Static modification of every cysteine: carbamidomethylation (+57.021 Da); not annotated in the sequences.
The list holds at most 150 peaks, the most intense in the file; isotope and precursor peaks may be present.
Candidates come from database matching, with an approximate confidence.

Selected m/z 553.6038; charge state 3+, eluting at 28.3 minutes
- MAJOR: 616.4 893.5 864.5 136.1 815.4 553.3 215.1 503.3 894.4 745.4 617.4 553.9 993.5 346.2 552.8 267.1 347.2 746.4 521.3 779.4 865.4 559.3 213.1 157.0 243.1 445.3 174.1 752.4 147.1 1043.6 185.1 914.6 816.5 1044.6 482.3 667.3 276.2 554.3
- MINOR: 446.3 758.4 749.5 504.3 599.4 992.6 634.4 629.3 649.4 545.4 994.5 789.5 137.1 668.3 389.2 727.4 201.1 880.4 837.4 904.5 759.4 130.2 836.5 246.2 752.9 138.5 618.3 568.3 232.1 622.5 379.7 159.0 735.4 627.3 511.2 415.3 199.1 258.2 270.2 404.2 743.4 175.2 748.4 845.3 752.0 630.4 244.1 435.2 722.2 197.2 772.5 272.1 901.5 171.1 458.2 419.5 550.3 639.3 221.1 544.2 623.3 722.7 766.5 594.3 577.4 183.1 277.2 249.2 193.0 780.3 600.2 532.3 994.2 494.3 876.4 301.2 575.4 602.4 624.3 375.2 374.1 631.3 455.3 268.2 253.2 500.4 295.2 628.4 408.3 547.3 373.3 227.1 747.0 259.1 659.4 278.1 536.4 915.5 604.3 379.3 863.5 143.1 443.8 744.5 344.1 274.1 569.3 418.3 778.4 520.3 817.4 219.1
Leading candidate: FFTDGVVGGYGNVNGR, secure, 99%
Modifications: none; Chemical formula: C74H107N21O23; Precursor mass error: +2.8 ppm; Matched intensity: 29%; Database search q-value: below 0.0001; Residues the ladder does not order: T3-D4
Labelled peaks: 136.1 -> imm. Y | 175.2 -> y1+ | 215.1 -> y2-NH3+ | 232.1 -> y2+ | 267.1 -> a2+ | 295.2 -> b2+ | 346.2 -> y3+ | 445.3 -> y4+ | 511.2 -> b4+ | 550.3 -> b5-H2O+ | 559.3 -> y5+ | 568.3 -> b5+ | 616.4 -> y6+ | 617.4 -> y6+ iso1 | 649.4 -> b6-H2O+ | 667.3 -> b6+ | 748.4 -> b7-H2O+ | 766.5 -> b7+ | 779.4 -> y7+ | 780.3 -> y7+ iso1 | 836.5 -> y8+ | 880.4 -> b9+ | 893.5 -> y9+ | 894.4 -> y9+ iso1 | 992.6 -> y10+ | 1043.6 -> b10+

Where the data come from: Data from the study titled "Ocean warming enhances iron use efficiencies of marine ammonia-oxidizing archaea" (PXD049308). Organism: Nitrosopumilus maritimus SCM1. Recorded for this sample: strain: SCM1; material: whole cells; medium: trace metal clean medium with 1 mM ammonia. The digesting enzyme was trypsin. Measured on Orbitrap Fusion. Fragment tolerance: 0.5 m/z.